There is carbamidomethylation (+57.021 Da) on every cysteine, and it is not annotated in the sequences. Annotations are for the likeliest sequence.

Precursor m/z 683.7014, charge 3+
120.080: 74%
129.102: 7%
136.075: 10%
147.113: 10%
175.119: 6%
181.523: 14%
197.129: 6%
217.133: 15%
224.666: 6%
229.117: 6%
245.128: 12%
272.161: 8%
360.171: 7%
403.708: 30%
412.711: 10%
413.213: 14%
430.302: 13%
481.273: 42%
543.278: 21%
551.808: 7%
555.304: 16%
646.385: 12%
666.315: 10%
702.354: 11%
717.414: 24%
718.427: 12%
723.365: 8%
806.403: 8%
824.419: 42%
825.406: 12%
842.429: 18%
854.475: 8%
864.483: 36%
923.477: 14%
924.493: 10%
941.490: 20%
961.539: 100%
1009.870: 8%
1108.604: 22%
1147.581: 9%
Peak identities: imm. F = 120.08, y1-H2O = 129.10, y1 = 147.11, int(PV) = 197.13, int(FP-CO) = 217.13, int(FP) = 245.13, y4 = 430.30, y9^2+ = 481.27, b6 = 543.28, y6 = 646.39, y7 = 717.41, b8-H2O = 723.37, b9-H2O = 824.42, b9 = 842.43, y8 = 864.48, b10-H2O = 923.48, b10 = 941.49, y9 = 961.54, y10 = 1108.60
Possible peptides:
- TPVSASPTTVFPFASEGLLK [highly likely]
Calculated mass: 2048.0830 Da; Explained intensity: 69%; Bonds covered: 9 of 19; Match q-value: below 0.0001; Protein match: Omega secalin, putative (TGME49_231960, S8EZU9); Residues: 1786-1805; Observed mass: 2048.082 Da

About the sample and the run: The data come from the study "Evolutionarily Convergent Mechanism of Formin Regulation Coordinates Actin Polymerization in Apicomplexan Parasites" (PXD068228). The sample originates from Toxoplasma gondii ME49. Conditions of this sample: strain: ME49; extract: in-gel tryptic digest. Digestion enzyme: trypsin. Spectrometer: Orbitrap Eclipse.